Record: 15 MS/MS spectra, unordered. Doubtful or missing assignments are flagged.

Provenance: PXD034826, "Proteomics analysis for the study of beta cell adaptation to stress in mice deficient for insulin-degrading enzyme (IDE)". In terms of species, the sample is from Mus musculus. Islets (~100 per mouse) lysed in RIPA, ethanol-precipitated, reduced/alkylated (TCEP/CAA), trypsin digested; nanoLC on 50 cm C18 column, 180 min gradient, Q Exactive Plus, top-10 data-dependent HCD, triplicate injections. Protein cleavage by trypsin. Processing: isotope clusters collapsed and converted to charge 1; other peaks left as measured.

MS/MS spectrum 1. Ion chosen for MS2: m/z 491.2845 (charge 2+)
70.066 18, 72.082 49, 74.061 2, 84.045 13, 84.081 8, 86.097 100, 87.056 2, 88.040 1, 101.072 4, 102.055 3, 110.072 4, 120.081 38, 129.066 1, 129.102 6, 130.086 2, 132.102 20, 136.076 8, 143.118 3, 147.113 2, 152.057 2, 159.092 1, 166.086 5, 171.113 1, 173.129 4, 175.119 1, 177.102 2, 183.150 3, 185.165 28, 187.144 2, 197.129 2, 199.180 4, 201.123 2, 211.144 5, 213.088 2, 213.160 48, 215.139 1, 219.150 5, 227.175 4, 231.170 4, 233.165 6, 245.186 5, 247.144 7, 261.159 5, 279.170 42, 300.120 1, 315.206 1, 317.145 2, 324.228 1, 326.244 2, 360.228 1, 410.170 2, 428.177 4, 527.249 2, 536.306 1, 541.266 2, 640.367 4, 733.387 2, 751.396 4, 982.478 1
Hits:
  LPIPDSQVL [0.55]
Ions assigned: 70.066: imm P, 72.082: imm V, 84.045: imm Q-NH3, 86.097: imm L/I, 88.040: imm D, 101.072: imm Q, 132.102: y1, 183.150: a2, 211.144: b2, 213.088: int. PD, 213.160: y2-H2O, 231.170: y2, 300.120: int. PDS, 324.228: b3, 428.177: int. PDSQ, 527.249: int. PDSQV, 536.306: b5, 733.387: b7-H2O, 751.396: b7

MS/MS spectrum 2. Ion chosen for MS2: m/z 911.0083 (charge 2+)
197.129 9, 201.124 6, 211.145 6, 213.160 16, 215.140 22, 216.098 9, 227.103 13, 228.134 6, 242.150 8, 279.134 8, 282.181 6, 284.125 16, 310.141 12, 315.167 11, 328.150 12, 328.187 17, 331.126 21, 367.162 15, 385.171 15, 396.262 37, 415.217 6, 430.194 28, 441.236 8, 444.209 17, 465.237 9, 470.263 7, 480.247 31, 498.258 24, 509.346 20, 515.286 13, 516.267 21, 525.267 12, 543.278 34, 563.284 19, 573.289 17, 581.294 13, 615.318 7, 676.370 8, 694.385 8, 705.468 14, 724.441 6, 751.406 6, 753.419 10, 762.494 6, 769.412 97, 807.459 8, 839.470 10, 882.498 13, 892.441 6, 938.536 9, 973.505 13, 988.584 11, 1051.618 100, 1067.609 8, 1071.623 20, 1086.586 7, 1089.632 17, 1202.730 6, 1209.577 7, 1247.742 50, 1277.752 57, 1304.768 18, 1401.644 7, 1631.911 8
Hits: unidentified

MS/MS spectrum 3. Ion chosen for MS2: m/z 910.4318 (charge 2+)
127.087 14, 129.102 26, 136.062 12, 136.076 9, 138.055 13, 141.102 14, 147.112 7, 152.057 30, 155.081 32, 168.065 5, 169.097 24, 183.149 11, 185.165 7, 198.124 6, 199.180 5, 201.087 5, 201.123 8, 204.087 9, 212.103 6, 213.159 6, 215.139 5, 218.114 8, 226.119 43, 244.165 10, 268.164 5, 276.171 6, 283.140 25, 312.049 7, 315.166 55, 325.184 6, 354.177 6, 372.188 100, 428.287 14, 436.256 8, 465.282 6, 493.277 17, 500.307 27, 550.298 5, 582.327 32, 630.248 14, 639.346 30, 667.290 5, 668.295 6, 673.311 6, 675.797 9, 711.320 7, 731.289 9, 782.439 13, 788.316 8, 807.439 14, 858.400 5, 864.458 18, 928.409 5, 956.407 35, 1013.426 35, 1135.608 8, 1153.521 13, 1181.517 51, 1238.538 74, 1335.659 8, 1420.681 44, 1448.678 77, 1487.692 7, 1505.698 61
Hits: unassigned

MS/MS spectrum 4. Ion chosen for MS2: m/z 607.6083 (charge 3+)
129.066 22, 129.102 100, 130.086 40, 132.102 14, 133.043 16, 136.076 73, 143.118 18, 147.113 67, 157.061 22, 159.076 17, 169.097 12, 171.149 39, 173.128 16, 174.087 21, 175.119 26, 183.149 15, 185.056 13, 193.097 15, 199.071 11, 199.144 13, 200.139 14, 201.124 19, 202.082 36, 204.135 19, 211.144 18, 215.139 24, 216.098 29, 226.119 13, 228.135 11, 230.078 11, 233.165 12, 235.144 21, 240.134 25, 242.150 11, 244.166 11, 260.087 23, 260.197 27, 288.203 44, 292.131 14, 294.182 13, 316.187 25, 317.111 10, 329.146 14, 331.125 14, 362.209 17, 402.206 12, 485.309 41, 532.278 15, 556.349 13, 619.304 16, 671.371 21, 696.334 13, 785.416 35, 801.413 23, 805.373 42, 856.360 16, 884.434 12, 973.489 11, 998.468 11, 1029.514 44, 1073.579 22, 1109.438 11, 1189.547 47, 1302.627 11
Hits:
  NSDSNLC[Carbamidomethyl]SSC[Carbamidomethyl]GHQILK picked at isotope +1 [0.90]
Chemical formula: C71H118N24O28S2
Calculated monoisotopic mass: 1818.7989 Da
Cleavages seen: 7 of 15
From protein: cGMP-inhibited 3',5'-cyclic phosphodiesterase 3B (Pde3b, Q61409)
Species: Mus musculus
Ions assigned: 129.102: y1-H2O, 130.086: y1-NH3, 133.043: imm C(cam), 147.113: y1, 174.087: a2, 185.056: b2-NH3, 202.082: b2, 260.197: y2, 317.111: b3, 1029.514: y9, 1189.547: y10, 1302.627: y11

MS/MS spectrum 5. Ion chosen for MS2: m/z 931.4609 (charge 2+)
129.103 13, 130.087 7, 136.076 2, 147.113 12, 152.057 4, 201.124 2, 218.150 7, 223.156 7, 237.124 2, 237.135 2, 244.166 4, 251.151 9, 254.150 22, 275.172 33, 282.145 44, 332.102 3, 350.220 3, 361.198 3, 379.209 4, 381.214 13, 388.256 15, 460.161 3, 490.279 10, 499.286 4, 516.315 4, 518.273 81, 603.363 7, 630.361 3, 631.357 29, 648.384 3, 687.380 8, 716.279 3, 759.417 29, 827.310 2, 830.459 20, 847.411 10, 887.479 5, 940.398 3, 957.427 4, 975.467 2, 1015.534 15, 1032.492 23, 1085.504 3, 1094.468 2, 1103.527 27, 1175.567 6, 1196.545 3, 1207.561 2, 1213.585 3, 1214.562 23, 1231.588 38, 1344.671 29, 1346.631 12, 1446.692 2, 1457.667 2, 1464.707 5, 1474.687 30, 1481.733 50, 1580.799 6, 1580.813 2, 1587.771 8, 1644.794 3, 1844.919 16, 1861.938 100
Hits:
  ANIVHLM[Oxidation]LSSPEQIQK and a calcium ion in place of two protons (+37.947 Da), position not fixed by the fragments [0.35]
Ions assigned: 129.103: y1-H2O, 130.087: y1-NH3, 147.113: y1, 275.172: y2, 282.145: b3-NH3, 350.220: int. IVH, 381.214: b4-NH3, 388.256: y3, 499.286: y4-NH3, 516.315: y4, 518.273: b5-NH3, 630.361: b6-H2O, 631.357: b6-NH3, 648.384: b6, 1196.545: y10-H2O, 1214.562: y10, 1346.631: b12, 1446.692: y12-H2O, 1457.667: b13-NH3, 1464.707: y12, 1474.687: b13, 1587.771: b14, 1861.938: precursor

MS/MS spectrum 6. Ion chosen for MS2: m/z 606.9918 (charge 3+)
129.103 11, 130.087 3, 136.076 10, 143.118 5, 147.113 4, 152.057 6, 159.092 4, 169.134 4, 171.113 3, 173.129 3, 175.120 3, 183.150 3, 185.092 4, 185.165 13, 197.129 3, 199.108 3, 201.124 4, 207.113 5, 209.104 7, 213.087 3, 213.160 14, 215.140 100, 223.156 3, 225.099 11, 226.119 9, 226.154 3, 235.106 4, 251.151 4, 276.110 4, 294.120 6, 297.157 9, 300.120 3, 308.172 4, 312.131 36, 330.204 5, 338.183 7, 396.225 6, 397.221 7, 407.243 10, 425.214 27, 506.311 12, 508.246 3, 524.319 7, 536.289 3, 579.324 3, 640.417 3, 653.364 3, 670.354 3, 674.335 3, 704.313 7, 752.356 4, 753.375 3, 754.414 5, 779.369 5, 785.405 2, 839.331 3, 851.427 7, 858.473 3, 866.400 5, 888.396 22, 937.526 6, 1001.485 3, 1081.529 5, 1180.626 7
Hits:
  SSHLPTEVTEKPQAVPV [0.90]
Chemical formula: C80H131N21O27
Calculated monoisotopic mass: 1817.9523 Da
Cleavages seen: 7 of 16
From protein: Microtubule-associated protein 1B (Map1b, P14873)
Species: Mus musculus
Ions assigned: 197.129: y2-H2O, 215.140: y2, 294.120: b3-H2O, 297.157: int. PQA, 312.131: b3, 338.183: int. SHL, 396.225: int. PQAV, 397.221: a4, 425.214: b4, 752.356: b7, 753.375: b14 2+, 754.414: y14 2+, 851.427: b8, 1081.529: b10

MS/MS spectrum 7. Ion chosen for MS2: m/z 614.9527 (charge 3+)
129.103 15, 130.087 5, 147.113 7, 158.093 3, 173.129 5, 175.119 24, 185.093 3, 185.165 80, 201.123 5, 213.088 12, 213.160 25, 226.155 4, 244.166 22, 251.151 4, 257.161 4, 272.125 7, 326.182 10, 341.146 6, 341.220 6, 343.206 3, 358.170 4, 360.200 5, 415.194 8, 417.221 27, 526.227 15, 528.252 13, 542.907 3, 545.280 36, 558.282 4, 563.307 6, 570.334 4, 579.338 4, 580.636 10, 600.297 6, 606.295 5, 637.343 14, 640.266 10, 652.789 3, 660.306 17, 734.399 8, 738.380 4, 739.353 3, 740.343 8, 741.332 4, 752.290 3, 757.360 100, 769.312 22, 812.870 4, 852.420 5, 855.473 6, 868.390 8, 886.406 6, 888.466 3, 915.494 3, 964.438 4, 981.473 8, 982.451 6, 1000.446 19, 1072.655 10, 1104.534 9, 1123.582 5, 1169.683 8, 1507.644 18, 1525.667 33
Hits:
  LVAGEM[Carbamidomethyl]GQNEPDQGGQR [0.20]
  LVAGE[Carbamidomethyl]MGQNEPDQGGQR [0.20]
  [Carbamidomethyl]-LVAGEMGQNEPDQGGQR [0.15]
Ions assigned (top candidate): 158.093: y1-NH3, 175.119: y1, 185.093: int. PD-CO, 185.165: a2, 213.088: int. PD, 213.160: b2, 341.146: int. NEP, 341.220: b4, 360.200: y3, 417.221: y4, 528.252: y5-NH3, 545.280: y5, 660.306: y6, 739.353: y7-H2O, 757.360: y7, 868.390: y8-H2O, 886.406: y8, 1000.446: y9

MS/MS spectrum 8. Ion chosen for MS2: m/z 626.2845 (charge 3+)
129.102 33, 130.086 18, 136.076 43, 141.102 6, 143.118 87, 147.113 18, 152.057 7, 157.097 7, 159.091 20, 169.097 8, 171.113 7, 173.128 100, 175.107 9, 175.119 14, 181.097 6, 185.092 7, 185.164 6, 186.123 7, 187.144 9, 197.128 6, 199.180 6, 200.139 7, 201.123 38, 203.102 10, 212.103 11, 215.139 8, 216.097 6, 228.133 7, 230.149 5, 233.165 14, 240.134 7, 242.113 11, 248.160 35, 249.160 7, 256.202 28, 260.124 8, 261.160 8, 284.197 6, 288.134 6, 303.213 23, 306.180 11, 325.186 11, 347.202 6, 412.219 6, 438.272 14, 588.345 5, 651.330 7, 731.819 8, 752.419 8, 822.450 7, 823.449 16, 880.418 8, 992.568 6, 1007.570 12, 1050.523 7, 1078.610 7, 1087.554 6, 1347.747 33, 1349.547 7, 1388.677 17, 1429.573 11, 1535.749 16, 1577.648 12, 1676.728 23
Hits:
  SIVDLYTGNVEDDADTK and a sodium ion in place of a proton (+21.982 Da), position not fixed by the fragments [0.40]
Ions assigned: 129.102: y1-H2O, 130.086: y1-NH3, 136.076: imm Y, 147.113: y1, 173.128: a2, 201.123: b2, 230.149: y2-H2O, 248.160: y2, 731.819: y13 2+, 1349.547: y12, 1577.648: y14, 1676.728: y15

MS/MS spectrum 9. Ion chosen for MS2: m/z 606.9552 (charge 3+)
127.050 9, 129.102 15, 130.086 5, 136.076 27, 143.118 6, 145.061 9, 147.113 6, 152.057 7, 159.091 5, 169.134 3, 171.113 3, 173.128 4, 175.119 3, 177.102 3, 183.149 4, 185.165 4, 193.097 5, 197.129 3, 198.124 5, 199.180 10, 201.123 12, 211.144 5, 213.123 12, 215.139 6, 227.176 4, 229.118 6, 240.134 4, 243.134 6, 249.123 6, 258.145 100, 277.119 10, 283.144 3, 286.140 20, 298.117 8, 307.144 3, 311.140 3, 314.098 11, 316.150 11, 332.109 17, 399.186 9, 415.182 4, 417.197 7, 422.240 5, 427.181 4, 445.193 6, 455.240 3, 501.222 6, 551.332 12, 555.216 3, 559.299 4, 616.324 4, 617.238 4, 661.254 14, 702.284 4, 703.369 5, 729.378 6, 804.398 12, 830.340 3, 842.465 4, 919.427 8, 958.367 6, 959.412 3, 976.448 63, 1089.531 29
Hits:
  [Carbamidomethyl]-DLESDIIGDTSGHFQK [0.65]
  D[Carbamidomethyl]LESDIIGDTSGHFQK [0.05]
Ions assigned (top candidate): 129.102: y1-H2O, 130.086: y1-NH3, 143.118: int. IG-CO, 145.061: a1, 147.113: y1, 171.113: int. IG, 199.180: int. II-CO, 201.123: int. DI-CO, 215.139: int. LE-CO, 227.176: int. II, 229.118: int. DI, 243.134: int. LE, 258.145: a2, 286.140: b2, 314.098: int. ESD-H2O, 316.150: int. SDI, 332.109: int. ESD, 415.182: b3, 422.240: y3, 445.193: int. LESD, 559.299: y4, 616.324: y5, 617.238: b5, 804.398: y7, 919.427: y8, 976.448: y9, 1089.531: y10

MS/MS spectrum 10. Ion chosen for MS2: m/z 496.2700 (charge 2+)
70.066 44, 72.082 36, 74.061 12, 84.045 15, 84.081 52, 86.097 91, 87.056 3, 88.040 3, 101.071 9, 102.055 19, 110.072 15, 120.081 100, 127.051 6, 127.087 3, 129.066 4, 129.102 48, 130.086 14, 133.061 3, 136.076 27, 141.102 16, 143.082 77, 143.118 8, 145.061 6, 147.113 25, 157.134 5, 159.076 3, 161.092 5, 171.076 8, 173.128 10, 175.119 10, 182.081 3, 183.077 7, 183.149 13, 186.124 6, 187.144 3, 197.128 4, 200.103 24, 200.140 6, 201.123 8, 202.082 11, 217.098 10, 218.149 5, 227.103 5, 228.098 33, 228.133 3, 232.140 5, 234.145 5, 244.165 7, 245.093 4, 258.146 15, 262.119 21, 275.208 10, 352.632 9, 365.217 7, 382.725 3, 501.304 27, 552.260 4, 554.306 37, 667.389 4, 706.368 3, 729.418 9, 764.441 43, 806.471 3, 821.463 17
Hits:
  FNLDPEKK picked at isotope +1 [0.50]
Ions assigned: 70.066: imm P, 84.045: imm E-H2O, 84.081: imm K-NH3, 86.097: imm L/I, 87.056: imm N, 88.040: imm D, 102.055: imm E, 120.081: imm F, 129.102: y1-H2O, 130.086: y1-NH3, 147.113: y1, 245.093: b2-NH3, 262.119: b2, 275.208: y2, 501.304: y4, 729.418: y6

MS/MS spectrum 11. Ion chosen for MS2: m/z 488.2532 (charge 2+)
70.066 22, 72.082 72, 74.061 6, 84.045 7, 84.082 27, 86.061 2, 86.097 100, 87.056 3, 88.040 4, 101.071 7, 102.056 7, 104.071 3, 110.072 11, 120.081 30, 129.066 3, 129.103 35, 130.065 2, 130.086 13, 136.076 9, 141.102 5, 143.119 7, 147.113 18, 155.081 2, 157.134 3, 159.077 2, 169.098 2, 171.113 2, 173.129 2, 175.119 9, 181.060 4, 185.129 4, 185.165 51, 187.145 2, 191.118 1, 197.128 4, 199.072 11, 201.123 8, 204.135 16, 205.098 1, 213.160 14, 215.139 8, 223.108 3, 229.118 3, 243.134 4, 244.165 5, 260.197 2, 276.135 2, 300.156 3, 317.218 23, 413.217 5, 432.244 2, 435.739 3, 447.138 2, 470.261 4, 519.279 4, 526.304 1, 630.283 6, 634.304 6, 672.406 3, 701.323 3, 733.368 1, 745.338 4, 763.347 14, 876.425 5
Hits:
  VLEDSD[Carbamidomethyl]LK [0.65]
Ions assigned: 72.082: imm V, 84.045: imm E-H2O, 84.082: imm K-NH3, 86.097: imm L/I, 88.040: imm D, 102.056: imm E, 129.103: y1-H2O, 130.086: y1-NH3, 147.113: y1, 185.165: a2, 213.160: b2, 215.139: int. LE-CO, 243.134: int. LE, 260.197: y2, 432.244: y3, 519.279: y4, 634.304: y5, 745.338: y6-H2O, 763.347: y6, 876.425: y7

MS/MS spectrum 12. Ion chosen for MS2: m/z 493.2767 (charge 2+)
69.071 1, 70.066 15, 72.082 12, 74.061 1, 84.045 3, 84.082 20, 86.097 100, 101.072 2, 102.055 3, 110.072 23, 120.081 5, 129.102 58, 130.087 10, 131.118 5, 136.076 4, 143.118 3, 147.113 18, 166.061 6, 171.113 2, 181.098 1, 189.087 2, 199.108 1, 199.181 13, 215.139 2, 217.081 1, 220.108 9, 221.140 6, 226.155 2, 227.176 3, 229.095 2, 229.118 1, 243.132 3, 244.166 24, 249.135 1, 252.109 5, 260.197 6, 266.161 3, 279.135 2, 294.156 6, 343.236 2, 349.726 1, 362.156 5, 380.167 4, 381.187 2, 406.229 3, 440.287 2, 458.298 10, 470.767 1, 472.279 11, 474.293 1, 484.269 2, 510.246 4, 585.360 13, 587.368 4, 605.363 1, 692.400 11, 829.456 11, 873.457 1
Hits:
  [Carbamidomethyl]-VHSFPTLK [0.90]
Chemical formula: C46H72N12O12
Calculated monoisotopic mass: 984.5393 Da
Cleavages seen: 6 of 7
From protein: Protein disulfide-isomerase (P4hb, P09103)
Species: Mus musculus
Ions assigned: 70.066: imm P, 72.082: imm V, 74.061: imm T, 84.082: imm K-NH3, 86.097: imm L/I, 110.072: imm H, 120.081: imm F, 129.102: a1, 130.087: y1-NH3, 147.113: y1, 171.113: int. PT-CO, 181.098: int. PT-H2O, 199.108: int. PT, 215.139: int. TL, 221.140: y4-NH3 2+, 260.197: y2, 266.161: a2, 294.156: b2, 343.236: y3-H2O, 381.187: b3, 406.229: y7-H2O 2+, 440.287: y4-H2O, 458.298: y4, 484.269: precursor-H2O 2+, 510.246: b4-H2O, 605.363: y5, 692.400: y6, 829.456: y7

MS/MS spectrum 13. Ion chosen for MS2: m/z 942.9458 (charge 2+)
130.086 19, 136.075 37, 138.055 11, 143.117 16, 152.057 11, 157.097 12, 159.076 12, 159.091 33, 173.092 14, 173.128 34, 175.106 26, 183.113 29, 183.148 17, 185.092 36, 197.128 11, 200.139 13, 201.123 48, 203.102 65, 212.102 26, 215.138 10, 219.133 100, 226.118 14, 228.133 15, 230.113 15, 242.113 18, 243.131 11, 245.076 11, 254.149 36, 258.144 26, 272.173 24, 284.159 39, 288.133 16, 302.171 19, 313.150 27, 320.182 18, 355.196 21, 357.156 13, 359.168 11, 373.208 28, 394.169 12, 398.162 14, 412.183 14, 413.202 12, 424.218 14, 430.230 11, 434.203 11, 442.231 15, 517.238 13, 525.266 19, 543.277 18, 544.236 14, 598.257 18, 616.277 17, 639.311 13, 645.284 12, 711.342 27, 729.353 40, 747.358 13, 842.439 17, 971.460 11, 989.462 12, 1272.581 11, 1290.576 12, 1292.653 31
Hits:
  LSATSTWLEDEGFGATTV [0.90]
Chemical formula: C83H125N19O31
Calculated monoisotopic mass: 1883.8789 Da
Cleavages seen: 6 of 17
From protein: Hypoxia up-regulated protein 1 (Hyou1, Q9JKR6)
Species: Mus musculus
Ions assigned: 159.091: imm W, 173.128: a2, 183.113: b2-H2O, 201.123: b2, 212.102: int. GAT-H2O, 219.133: y2, 230.113: int. GAT, 254.149: b3-H2O, 302.171: y3-H2O, 320.182: y3, 355.196: b4-H2O, 373.208: b4, 430.230: y5-H2O, 442.231: b5-H2O, 543.277: b6-H2O, 544.236: int. WLED, 729.353: b7-H2O, 747.358: b7, 842.439: b8-H2O, 1272.581: b12-H2O, 1290.576: b12

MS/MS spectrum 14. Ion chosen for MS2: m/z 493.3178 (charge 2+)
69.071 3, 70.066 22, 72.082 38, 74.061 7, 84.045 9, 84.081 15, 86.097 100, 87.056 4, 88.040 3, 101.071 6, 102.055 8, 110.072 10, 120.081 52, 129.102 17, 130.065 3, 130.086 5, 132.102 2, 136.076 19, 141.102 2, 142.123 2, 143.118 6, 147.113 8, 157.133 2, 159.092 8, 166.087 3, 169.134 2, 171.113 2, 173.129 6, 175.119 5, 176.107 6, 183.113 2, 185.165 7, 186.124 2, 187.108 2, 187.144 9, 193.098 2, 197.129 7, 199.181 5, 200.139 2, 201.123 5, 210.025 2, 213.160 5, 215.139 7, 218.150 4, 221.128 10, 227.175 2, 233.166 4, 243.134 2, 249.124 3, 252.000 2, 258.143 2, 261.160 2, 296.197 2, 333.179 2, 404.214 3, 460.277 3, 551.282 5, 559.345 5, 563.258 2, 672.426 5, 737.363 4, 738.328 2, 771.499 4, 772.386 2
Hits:
  LTVIVLEAK [0.60]
Ions assigned: 72.082: imm V, 74.061: imm T, 84.045: imm E-H2O, 84.081: imm K-NH3, 86.097: imm L/I, 102.055: imm E, 129.102: y1-H2O, 130.086: y1-NH3, 147.113: y1, 185.165: int. VI-CO, 187.144: a2, 197.129: b2-H2O, 200.139: y2-H2O, 201.123: y2-NH3, 213.160: int. VI, 215.139: b2, 218.150: y2, 243.134: int. LE, 296.197: b3-H2O, 460.277: y4, 559.345: y5, 672.426: y6, 771.499: y7

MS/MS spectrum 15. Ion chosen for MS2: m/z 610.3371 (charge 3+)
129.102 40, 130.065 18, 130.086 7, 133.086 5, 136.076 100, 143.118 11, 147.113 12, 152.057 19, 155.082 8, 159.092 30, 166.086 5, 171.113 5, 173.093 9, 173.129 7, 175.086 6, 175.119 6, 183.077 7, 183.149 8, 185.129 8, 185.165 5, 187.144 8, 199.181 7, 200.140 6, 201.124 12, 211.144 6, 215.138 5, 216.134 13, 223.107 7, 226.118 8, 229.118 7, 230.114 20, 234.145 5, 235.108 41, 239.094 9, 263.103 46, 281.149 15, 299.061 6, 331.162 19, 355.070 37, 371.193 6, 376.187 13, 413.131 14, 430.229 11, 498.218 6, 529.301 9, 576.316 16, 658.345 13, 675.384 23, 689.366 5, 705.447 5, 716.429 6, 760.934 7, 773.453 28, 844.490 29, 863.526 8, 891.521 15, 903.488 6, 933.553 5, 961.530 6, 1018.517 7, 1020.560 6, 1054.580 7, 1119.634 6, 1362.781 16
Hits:
  SKDVVEPLLRPQWYV [0.99]
Chemical formula: C86H133N21O23
Calculated monoisotopic mass: 1827.9883 Da
Cleavages seen: 8 of 14
From protein: Valine--tRNA ligase (Vars1, Q9Z1Q9)
Species: Mus musculus
Ions assigned: 136.076: imm Y, 159.092: imm W, 166.086: b3 2+, 216.134: b2, 281.149: y2, 331.162: b3, 430.229: b4, 529.301: b5, 658.345: b6, 705.447: int. PLLRPQ, 961.530: y7, 1362.781: b12